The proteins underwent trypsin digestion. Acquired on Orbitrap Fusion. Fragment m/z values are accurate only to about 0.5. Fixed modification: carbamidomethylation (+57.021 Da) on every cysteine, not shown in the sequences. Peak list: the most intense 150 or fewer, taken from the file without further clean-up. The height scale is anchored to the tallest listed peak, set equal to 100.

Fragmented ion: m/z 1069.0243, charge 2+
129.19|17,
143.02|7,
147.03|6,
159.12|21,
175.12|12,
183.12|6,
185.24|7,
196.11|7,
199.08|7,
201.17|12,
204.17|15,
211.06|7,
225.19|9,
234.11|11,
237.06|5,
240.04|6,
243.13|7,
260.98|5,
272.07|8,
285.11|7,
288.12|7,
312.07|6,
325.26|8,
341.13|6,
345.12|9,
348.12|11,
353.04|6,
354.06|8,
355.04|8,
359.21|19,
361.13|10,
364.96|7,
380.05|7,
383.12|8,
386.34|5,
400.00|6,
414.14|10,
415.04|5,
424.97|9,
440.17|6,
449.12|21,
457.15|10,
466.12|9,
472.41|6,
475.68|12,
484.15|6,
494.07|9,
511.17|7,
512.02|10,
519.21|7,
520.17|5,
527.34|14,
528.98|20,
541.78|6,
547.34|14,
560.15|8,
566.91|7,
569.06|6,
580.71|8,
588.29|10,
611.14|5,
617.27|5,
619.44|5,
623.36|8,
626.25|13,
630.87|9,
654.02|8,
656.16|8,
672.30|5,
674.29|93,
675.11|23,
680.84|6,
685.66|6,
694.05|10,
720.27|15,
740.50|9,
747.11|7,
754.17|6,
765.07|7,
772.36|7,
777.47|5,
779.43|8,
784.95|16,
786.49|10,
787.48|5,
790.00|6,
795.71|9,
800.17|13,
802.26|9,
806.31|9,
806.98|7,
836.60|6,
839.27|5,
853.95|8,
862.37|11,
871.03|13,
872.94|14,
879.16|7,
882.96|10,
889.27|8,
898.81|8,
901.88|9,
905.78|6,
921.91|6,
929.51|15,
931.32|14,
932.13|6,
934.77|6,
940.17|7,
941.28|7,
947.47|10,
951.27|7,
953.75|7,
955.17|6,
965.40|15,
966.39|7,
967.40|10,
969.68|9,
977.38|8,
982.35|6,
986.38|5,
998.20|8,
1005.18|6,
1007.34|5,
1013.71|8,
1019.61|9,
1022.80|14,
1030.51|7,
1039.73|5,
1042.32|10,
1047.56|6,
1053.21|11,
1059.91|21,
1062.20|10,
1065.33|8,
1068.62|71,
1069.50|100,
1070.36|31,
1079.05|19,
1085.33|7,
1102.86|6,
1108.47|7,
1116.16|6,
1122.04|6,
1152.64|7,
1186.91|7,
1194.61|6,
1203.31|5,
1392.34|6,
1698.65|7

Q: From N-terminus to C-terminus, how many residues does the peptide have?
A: 21 amino acid residues.

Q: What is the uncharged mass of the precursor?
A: 2136.034 Da. Working: subtract the proton mass 1.00728 from the m/z, then multiply by 2.

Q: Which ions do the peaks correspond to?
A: 147.03 -> y1+ +K, 204.17 -> y2+ +G, 348.12 -> y4+ +GS, 449.12 -> y5+ +T, 674.29 -> y7+ +PQ, 802.26 -> y8+ +Q, 965.40 -> y9+ +Y, 998.20 -> y19++, 143.02 -> b2+ +AA, 272.07 -> b3+ +E, 359.21 -> b4+ +S, 547.34 -> b6+ +ST, 129.19 -> y1-H2O+, 560.15 -> y6-NH3+, 947.47 -> y9-H2O+, 341.13 -> b4-H2O+, 626.25 -> b7-H2O+, 519.21 -> a6+, 1030.51 -> a11+, 1059.91 -> prec-H2O++, 675.11 -> y7+ M+1, 966.39 -> y9+ M+1

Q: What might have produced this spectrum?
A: AAESSTPTSLLNYQPQTGSGK (99%)

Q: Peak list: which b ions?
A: b2, b3, b4 and b6.

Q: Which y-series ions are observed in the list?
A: y1, y2, y4, y5, y7, y8, y9 and y19.

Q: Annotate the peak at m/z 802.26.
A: The signal at m/z 802.26 is annotated y8+: the last 8 residues (QPQTGSGK), charge 1+.

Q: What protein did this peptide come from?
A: Uncharacterized protein, isoform A (Sag1, Q9VDN4, Drosophila melanogaster), residues 222 to 242.